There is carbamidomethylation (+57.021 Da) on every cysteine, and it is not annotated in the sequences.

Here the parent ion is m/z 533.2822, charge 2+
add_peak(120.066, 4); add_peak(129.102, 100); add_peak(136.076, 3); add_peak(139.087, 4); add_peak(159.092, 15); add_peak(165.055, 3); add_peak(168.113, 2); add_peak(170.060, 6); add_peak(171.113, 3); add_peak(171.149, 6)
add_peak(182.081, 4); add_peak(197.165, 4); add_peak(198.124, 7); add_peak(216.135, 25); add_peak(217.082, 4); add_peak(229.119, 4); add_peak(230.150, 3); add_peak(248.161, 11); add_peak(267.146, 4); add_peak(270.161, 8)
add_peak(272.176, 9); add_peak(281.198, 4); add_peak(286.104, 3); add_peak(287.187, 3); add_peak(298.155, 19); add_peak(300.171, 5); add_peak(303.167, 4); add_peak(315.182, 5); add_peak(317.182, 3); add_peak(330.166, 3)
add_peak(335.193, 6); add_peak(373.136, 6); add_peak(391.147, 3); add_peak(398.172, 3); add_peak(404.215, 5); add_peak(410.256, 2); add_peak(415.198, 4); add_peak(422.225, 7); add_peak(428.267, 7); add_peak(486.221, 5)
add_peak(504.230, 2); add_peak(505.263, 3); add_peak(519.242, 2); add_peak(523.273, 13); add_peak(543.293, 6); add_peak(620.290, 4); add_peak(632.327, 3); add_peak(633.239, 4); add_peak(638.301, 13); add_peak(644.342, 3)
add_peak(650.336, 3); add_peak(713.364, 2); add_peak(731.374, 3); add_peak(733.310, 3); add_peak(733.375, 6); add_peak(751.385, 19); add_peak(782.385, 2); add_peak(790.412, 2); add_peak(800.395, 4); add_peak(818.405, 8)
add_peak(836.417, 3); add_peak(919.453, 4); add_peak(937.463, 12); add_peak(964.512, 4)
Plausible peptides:
1) KWIDTSSKT (confidence 0.99)
PTMs: none
Chemical formula: C47H76N12O16
Precursor mass error: -0.4 ppm
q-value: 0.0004
Taxon: Caenorhabditis elegans
Precursor neutral mass: 1064.550 Da
Cleavage: one end was not made by the enzyme
Peak annotations:
* 120.07 = y1
* 248.16 = y2
* 335.19 = y3
* 422.23 = y4
* 523.27 = y5
* 638.30 = y6
* 751.39 = y7
* 937.46 = y8
* 315.18 = b2
* 428.27 = b3
* 543.29 = b4
* 644.34 = b5
* 731.37 = b6
* 818.41 = b7
* 230.15 = y2-H2O
* 317.18 = y3-H2O
* 404.22 = y4-H2O
* 505.26 = y5-H2O
* 620.29 = y6-H2O
* 733.38 = y7-H2O
* 919.45 = y8-H2O
* 298.16 = b2-NH3
* 410.26 = b3-H2O
* 713.36 = b6-H2O
* 800.40 = b7-H2O
* 287.19 = a2
* 790.41 = a7
* 198.12 = internal SK-H2O
* 216.14 = internal SK
* 217.08 = internal DT
* 229.12 = internal ID
* 272.18 = internal WI-CO
* 300.17 = internal WI
* 303.17 = internal SSK
* 330.17 = internal IDT
* 391.15 = internal DTSS
* 415.20 = internal WID
* 159.09 = immonium W

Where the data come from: Sample origin: Caenorhabditis elegans. The sample: strain: syp-4::ha(ie29); gfp::cosa-1(meIs8); genotype: HA-tagged SYP-4, GFP-tagged COSA-1; material: meiotic nuclei from germline; time: young adult (48 hours after L1); medium: peptone-enriched nematode growth medium with E. coli OP50; treatment: bait: anti-HA antibody (SYP-4::HA); extract: anti-HA immunoprecipitation, in-gel digestion. Digested with chymotrypsin.